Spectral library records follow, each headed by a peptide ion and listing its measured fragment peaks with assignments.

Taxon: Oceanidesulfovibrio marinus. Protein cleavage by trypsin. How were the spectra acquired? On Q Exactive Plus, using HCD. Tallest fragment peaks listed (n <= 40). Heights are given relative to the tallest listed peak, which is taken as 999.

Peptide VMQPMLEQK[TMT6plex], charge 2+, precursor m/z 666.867
[1175.673,88],
[974.553,999] "y6",
[877.501,142] "y5",
[746.461,390] "y4",
[635.403,383],
[635.353,108],
[634.911,74],
[634.414,74],
[633.376,515] "y3",
[615.366,73] "y3-H2O",
[614.834,235],
[542.804,458] "y7-H2O^2",
[504.334,490] "y2",
[487.780,496] "y6^2",
[429.088,88],
[425.221,79],
[376.275,395] "y1",
[359.174,168] "b3",
[359.028,614],
[355.069,206],
[342.184,130] "int PML",
[341.017,73],
[340.132,198],
[331.216,92],
[285.009,89],
[272.171,95],
[260.106,180] "int MQ",
[248.180,89],
[239.094,89],
[231.116,297] "b2",
[230.170,397] "cleaved tag",
[229.100,358] "int PM",
[225.043,82],
[203.121,579] "a2",
[201.105,211] "int PM-CO",
[167.055,83],
[155.118,218],
[153.102,81],
[104.053,74] "M immonium",
[101.071,618] "Q immonium"
Estimated probability: 99%